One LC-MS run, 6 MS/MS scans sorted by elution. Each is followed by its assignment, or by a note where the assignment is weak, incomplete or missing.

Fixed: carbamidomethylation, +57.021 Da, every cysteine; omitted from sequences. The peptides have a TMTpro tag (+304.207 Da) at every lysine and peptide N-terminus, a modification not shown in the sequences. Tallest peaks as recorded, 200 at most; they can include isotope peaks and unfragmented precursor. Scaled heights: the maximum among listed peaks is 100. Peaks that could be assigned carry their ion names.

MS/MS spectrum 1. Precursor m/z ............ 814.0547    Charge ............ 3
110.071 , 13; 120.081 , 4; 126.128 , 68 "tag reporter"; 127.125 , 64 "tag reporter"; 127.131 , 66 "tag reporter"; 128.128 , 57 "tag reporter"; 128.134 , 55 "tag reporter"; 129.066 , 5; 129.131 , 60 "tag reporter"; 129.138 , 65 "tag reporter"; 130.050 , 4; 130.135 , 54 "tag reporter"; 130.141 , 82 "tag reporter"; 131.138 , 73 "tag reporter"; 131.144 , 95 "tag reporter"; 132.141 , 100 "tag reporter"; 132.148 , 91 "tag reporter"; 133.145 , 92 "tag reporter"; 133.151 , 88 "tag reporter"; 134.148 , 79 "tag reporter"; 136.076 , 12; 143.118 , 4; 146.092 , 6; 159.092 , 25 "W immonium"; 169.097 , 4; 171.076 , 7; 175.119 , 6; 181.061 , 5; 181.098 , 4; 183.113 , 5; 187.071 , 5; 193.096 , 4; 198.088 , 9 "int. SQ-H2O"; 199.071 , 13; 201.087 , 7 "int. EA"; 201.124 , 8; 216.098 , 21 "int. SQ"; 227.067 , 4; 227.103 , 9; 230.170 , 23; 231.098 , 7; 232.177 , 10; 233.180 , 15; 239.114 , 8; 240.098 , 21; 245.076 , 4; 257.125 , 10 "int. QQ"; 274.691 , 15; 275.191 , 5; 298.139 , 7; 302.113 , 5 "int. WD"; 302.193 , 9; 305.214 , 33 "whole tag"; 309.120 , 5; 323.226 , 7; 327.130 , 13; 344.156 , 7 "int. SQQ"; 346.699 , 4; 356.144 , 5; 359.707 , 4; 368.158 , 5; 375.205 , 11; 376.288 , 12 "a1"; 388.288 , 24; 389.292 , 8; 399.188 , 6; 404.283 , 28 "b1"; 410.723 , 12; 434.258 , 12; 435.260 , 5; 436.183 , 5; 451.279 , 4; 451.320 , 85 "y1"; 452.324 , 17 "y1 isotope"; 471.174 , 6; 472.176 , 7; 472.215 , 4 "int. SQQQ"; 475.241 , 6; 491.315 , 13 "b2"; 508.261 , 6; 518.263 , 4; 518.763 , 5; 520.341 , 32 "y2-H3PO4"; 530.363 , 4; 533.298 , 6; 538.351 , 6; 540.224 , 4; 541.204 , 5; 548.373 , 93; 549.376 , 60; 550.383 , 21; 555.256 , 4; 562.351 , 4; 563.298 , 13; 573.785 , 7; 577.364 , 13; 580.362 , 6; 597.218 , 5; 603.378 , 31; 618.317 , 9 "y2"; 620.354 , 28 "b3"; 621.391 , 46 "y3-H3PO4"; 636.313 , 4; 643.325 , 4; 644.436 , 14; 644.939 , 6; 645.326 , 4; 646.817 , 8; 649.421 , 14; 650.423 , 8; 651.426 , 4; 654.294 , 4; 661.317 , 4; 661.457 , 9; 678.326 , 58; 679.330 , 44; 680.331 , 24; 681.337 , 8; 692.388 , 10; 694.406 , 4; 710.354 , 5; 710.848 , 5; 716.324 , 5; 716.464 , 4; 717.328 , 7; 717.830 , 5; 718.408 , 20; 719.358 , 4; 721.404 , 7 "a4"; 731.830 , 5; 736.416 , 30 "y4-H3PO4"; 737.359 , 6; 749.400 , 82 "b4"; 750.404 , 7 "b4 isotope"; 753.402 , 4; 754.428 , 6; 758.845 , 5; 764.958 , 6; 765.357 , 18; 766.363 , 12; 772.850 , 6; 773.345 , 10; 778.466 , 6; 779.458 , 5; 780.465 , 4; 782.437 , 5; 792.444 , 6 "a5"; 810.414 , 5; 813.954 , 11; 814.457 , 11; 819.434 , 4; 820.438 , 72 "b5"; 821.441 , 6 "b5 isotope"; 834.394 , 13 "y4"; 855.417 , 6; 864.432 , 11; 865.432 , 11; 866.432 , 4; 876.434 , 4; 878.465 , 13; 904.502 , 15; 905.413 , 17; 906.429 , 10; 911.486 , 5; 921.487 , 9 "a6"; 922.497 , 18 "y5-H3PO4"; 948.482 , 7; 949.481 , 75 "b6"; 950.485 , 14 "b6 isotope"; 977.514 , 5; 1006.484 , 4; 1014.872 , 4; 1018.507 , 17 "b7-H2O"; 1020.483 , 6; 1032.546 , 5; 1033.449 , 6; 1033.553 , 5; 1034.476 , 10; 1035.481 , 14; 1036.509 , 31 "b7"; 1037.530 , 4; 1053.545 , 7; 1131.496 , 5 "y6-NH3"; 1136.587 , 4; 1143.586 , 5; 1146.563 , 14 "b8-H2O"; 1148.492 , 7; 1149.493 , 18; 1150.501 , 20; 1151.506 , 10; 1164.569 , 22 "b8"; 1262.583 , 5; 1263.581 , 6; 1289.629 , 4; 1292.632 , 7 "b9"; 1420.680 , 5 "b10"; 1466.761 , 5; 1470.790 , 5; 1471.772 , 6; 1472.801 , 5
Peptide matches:
1. VSEEAESQQQWDTS[Phospho]K	probable
Protein's organism: Homo sapiens | Stretches of unproven order: D12-T13

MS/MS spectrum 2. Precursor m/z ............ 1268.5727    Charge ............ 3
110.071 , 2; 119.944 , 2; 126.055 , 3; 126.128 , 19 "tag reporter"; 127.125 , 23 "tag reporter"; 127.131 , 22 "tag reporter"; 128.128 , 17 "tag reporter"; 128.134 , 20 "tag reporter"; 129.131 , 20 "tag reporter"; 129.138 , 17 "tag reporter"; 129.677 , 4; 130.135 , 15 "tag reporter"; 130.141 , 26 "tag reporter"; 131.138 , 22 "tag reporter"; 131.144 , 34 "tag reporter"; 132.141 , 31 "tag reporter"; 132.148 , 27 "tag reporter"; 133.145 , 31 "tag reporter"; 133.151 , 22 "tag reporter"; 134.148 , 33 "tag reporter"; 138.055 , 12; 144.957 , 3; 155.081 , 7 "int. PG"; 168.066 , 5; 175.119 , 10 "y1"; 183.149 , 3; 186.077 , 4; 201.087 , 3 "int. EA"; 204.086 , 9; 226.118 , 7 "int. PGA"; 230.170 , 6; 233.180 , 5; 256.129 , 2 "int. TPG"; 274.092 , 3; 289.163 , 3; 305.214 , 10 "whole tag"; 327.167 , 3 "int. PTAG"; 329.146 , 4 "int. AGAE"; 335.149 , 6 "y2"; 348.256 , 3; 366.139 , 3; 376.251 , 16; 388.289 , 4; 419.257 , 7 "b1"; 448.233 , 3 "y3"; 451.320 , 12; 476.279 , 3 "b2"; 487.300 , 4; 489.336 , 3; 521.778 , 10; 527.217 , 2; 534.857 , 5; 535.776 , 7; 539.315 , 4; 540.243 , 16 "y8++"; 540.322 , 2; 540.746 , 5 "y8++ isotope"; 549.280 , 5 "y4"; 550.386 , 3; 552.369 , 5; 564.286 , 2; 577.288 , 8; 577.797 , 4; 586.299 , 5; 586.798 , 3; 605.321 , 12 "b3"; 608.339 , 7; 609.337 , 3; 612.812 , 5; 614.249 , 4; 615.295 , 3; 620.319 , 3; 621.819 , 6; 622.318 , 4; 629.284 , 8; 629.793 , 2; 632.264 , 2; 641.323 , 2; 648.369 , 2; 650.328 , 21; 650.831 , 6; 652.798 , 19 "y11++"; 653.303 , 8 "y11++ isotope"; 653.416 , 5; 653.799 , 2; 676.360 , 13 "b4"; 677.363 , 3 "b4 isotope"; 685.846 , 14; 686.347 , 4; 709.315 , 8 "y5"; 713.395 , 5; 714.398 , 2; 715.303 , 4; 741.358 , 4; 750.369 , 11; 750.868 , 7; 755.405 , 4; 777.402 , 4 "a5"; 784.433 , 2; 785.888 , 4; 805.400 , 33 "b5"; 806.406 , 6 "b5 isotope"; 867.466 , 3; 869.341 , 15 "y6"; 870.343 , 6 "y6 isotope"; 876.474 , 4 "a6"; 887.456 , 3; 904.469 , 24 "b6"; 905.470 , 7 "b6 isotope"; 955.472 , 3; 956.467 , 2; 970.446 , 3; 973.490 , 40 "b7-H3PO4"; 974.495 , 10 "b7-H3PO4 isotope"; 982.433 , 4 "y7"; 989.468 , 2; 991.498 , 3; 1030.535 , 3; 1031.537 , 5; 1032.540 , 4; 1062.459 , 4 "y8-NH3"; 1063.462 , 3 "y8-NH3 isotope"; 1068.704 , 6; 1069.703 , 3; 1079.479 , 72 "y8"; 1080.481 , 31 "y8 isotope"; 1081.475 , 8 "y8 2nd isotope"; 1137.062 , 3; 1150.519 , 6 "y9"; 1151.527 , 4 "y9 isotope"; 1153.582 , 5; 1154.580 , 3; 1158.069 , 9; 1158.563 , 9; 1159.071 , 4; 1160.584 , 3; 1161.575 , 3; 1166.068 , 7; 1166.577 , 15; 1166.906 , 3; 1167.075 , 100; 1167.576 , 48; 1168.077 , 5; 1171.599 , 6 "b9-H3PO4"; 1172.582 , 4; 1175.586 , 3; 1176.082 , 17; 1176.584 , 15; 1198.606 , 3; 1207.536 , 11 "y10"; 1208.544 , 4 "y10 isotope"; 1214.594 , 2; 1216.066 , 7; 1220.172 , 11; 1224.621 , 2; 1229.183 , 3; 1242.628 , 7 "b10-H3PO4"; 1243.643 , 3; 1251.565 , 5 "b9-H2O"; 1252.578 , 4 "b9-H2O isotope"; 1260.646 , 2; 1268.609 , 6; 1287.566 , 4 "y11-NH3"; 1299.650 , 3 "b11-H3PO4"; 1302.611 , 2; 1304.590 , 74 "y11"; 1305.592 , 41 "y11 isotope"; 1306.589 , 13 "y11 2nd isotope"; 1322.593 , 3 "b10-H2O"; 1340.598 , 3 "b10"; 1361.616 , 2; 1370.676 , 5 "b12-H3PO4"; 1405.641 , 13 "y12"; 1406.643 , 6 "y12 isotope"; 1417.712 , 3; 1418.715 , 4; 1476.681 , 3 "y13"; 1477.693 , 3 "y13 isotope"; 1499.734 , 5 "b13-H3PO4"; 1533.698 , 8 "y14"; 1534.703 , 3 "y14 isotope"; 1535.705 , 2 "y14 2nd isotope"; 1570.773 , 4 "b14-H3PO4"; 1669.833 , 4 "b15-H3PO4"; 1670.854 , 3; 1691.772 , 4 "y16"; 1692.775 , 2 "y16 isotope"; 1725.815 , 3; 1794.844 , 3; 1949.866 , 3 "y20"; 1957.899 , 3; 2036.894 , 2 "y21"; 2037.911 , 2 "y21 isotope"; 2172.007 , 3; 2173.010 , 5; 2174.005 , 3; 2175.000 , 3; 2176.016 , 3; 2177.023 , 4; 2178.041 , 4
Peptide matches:
1. NGEAEVS[Phospho]PTAGAEAVSGGGSGTGATPGAPLCCTLCR	secure
Protein's organism: Homo sapiens | Stretches of unproven order: S7-A10, G11-V15, G17-S20, G21-T22

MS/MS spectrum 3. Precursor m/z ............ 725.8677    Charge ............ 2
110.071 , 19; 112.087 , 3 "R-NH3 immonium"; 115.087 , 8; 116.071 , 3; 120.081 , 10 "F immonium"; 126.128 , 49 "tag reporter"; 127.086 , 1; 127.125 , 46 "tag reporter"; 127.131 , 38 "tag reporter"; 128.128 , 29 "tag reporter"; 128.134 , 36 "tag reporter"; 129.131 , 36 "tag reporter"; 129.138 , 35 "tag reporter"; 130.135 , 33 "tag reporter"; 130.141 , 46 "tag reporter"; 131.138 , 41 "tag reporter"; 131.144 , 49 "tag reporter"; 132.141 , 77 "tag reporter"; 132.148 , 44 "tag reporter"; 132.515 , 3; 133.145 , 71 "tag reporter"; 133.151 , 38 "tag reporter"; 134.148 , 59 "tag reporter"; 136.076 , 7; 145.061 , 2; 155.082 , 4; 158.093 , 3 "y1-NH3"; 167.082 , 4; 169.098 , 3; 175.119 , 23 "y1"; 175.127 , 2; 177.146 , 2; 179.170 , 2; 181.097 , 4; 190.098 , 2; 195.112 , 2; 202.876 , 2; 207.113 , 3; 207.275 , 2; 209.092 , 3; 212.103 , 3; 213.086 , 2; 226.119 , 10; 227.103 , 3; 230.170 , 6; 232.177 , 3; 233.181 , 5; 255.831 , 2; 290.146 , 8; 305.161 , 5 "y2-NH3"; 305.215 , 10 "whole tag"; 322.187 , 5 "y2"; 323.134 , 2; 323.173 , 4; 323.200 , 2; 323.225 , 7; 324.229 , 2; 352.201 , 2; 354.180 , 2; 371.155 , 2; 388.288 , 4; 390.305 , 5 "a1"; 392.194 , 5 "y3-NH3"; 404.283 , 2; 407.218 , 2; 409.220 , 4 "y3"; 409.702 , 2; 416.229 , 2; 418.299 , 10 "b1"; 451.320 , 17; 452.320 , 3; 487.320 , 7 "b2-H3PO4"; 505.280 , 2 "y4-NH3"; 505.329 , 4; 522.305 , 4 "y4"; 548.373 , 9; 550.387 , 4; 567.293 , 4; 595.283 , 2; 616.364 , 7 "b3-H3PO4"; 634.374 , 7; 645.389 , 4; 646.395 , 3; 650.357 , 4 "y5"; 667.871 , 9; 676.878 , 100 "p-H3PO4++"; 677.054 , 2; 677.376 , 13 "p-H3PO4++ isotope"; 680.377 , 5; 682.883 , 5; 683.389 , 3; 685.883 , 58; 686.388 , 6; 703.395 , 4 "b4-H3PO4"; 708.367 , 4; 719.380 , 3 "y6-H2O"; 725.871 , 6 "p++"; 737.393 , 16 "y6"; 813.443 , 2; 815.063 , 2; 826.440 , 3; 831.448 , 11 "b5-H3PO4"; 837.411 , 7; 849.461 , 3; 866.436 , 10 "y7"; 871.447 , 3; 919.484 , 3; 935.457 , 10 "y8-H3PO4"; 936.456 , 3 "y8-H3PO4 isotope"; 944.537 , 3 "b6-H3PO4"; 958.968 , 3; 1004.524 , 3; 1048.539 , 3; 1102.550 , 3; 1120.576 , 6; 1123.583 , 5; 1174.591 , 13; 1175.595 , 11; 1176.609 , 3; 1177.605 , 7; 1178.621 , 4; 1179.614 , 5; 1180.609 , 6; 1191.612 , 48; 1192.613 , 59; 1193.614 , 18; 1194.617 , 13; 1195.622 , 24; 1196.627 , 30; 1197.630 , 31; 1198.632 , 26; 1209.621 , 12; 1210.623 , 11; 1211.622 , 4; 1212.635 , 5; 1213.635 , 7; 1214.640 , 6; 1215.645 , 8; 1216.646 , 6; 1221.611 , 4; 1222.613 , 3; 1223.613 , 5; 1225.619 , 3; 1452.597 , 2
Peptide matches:
1. LS[Phospho]ESQLSFR	probable
2. LSES[Phospho]QLSFR	outside chance
Protein's organism: Homo sapiens | Stretches of unproven order: none

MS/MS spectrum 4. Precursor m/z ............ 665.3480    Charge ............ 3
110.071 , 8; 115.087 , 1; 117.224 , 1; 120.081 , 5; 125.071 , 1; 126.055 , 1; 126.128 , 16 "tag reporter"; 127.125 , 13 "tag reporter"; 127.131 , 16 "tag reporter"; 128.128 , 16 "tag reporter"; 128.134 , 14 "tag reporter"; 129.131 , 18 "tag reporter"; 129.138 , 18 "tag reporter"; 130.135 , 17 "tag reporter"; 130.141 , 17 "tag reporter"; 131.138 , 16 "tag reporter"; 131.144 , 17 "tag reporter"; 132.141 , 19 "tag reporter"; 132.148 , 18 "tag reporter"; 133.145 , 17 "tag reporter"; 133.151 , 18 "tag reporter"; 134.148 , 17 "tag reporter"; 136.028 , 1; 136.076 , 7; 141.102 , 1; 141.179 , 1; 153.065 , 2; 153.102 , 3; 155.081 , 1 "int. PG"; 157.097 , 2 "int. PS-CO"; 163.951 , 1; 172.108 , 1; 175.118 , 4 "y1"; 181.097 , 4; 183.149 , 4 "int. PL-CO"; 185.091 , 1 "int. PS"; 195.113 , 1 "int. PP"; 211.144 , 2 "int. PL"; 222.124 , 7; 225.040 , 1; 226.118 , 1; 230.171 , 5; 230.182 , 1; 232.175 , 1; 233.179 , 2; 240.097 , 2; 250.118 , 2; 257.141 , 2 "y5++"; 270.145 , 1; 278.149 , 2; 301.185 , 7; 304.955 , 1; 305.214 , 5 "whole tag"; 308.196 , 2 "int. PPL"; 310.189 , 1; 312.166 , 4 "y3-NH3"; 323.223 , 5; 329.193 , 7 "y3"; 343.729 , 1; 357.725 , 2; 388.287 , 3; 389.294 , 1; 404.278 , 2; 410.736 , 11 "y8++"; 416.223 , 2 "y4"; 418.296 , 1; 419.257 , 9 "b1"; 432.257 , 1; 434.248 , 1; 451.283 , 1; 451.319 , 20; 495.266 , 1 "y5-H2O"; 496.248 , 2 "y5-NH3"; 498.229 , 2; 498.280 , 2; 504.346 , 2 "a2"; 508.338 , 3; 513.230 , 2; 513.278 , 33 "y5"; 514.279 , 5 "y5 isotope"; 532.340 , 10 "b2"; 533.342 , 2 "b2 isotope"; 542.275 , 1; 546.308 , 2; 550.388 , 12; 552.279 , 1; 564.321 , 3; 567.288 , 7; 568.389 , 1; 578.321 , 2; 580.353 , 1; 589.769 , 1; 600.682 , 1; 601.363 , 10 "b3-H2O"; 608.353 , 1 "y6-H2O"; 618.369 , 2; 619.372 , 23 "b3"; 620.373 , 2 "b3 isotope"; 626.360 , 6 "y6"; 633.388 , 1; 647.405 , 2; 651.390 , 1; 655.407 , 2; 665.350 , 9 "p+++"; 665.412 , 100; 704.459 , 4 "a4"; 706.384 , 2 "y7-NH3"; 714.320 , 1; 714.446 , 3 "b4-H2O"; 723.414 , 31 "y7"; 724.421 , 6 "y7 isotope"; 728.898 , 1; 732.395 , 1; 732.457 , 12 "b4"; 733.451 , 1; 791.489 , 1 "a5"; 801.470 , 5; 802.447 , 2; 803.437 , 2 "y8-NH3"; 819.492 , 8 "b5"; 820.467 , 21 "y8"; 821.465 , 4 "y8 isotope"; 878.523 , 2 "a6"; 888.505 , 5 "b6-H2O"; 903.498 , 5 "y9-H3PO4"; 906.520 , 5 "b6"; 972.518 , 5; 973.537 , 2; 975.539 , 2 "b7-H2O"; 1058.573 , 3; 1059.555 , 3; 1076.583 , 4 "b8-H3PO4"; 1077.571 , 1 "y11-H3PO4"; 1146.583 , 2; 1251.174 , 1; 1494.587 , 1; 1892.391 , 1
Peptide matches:
1. NLSLSSST[Phospho]PPLPSPGR	probable
2. NLSLSSS[Phospho]TPPLPSPGR	outside chance
Protein's organism: Homo sapiens | Stretches of unproven order: S7-T8, P14-G15

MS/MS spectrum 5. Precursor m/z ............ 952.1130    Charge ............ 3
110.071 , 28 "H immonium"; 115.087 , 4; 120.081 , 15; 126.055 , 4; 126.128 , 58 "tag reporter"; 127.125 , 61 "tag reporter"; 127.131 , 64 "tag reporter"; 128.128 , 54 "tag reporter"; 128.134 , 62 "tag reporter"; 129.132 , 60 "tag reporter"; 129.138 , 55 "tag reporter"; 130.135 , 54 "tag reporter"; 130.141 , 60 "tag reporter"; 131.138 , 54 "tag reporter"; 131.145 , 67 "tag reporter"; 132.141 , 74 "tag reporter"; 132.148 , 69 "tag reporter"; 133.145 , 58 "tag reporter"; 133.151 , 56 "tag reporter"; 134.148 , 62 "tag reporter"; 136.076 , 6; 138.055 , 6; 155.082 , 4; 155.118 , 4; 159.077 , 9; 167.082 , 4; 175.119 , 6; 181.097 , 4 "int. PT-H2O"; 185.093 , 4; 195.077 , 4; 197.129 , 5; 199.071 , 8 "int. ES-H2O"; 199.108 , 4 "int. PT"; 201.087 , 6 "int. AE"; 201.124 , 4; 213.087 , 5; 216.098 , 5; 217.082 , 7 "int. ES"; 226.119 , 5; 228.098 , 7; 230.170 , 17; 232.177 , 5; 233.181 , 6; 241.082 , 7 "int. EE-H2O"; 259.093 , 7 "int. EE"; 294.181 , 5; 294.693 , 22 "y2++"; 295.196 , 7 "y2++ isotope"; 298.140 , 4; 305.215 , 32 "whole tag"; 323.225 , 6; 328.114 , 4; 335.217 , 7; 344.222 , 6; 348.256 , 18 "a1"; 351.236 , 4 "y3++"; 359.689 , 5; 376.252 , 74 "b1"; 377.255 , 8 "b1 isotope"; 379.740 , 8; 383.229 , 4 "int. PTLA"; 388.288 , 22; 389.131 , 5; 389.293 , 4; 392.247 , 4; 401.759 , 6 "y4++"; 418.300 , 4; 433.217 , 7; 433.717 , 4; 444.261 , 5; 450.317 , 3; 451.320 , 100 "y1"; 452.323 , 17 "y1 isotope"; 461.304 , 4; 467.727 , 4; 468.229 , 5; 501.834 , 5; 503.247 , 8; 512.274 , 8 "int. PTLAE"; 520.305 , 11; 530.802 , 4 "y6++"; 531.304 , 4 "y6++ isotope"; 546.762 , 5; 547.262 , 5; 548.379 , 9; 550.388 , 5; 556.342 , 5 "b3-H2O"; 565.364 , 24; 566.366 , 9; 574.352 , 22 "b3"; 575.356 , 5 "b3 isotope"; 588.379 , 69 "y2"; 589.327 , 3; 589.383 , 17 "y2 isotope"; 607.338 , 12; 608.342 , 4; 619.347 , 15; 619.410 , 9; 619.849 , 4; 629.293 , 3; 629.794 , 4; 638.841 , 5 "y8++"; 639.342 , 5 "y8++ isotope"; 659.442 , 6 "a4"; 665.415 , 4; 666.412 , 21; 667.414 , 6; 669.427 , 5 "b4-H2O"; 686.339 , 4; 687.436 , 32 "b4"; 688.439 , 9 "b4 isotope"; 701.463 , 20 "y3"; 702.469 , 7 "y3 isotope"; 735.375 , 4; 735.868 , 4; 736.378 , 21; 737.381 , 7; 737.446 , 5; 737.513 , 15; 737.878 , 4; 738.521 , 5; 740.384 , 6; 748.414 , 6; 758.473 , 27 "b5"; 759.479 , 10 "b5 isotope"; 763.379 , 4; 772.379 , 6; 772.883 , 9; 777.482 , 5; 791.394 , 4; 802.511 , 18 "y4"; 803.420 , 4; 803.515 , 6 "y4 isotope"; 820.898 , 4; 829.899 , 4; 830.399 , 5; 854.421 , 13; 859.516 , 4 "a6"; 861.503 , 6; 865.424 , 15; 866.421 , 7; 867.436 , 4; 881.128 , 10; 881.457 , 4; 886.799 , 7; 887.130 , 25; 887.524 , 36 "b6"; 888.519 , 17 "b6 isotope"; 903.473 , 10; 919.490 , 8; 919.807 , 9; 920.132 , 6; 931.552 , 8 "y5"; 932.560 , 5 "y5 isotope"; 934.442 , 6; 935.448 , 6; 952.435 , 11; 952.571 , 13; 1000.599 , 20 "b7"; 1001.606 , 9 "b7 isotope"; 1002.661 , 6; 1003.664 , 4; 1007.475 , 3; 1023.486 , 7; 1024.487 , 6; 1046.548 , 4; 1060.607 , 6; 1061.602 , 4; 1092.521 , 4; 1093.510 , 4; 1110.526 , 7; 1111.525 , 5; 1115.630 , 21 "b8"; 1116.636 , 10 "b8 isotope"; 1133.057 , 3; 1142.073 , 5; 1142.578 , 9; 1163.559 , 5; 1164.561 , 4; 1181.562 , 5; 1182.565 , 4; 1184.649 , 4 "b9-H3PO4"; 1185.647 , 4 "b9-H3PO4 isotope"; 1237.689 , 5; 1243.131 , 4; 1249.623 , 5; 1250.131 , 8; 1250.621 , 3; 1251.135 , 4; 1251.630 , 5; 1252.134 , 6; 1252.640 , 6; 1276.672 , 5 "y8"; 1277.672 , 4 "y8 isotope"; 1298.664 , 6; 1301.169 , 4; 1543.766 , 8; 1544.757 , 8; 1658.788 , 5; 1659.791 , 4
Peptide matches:
1. APTLAELDS[Phospho]S[Phospho]ESEEETLHK	probable
Protein's organism: Homo sapiens | Stretches of unproven order: P2-T3, S9-E11, S12-E13

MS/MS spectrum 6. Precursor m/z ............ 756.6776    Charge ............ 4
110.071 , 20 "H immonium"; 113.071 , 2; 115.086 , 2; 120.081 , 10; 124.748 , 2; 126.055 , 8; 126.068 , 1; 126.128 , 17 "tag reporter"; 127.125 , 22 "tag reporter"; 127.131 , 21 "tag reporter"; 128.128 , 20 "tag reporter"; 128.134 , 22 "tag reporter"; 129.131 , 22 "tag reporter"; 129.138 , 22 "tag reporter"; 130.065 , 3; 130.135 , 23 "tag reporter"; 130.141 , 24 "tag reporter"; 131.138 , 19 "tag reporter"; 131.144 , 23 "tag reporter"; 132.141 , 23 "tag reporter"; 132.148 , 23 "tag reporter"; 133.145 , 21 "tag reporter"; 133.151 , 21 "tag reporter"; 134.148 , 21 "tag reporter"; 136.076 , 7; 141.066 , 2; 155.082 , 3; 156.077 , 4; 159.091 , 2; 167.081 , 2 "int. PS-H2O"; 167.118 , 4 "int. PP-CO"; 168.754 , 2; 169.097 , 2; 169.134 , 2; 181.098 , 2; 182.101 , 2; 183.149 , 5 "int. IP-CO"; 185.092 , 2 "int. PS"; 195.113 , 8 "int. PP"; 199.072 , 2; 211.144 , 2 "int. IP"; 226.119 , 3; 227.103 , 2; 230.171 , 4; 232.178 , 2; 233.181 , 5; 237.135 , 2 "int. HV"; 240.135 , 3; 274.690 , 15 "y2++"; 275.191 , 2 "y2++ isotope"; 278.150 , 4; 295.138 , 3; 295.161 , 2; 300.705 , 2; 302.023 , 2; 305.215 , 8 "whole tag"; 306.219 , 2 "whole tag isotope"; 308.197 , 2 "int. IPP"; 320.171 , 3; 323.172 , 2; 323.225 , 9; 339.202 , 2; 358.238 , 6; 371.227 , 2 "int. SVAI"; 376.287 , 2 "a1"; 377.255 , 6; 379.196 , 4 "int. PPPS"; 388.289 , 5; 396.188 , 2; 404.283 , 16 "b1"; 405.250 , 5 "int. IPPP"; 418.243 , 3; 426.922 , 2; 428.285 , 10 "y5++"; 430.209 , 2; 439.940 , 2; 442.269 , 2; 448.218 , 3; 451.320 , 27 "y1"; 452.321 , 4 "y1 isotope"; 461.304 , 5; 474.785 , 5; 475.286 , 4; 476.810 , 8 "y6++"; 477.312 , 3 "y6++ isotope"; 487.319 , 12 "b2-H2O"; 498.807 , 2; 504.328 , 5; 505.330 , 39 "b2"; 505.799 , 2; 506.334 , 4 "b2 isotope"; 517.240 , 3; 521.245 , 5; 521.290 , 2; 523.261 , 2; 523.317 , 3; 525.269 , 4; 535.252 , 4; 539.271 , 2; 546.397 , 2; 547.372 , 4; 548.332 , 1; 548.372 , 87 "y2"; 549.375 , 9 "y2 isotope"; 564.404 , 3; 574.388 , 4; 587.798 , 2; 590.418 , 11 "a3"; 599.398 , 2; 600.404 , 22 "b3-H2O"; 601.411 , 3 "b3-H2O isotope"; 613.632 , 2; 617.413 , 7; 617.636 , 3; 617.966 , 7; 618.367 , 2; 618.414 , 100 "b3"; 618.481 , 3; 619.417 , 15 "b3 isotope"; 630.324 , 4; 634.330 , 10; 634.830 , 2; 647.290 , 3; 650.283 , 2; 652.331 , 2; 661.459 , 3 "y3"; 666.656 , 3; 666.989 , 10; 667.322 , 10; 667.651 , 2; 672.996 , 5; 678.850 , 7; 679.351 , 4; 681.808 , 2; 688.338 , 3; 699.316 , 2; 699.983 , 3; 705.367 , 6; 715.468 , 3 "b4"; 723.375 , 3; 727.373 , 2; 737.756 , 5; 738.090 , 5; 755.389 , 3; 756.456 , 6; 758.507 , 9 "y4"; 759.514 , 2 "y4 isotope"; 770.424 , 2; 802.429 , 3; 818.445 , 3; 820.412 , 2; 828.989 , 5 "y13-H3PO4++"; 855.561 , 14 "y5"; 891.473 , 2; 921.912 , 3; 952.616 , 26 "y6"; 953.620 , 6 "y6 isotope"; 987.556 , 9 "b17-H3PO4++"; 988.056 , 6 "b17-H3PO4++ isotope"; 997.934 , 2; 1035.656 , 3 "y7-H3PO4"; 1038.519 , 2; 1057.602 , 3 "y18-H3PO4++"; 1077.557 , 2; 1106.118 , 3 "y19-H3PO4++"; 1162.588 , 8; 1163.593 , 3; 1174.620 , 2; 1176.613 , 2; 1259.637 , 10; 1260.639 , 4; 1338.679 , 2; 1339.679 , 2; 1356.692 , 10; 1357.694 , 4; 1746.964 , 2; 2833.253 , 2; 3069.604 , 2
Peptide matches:
1. VTIPPPSSSVAISNHVT[Phospho]PPPIPK	favoured
2. VTIPPPSSSVAIS[Phospho]NHVTPPPIPK	outside chance
Protein's organism: Homo sapiens

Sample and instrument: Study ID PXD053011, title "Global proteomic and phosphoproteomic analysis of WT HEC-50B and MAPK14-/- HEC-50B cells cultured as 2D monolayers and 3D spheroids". organism=Homo sapiens. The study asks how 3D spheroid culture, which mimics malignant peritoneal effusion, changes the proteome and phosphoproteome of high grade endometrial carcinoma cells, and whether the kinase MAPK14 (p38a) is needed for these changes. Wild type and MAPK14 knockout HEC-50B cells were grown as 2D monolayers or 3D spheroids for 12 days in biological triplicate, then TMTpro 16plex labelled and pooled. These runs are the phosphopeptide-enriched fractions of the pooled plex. Recorded for this sample: strain: HEC-50B; material: cells; time: 12 days culture; extract: phosphopeptides (Fe-NTA enrichment); mixed conditions: wild type and MAPK14 knockout, 2D monolayer and 3D spheroid; fraction: 1. Digestion protease: trypsin. How were the spectra acquired? On Orbitrap Exploris 480, using HCD.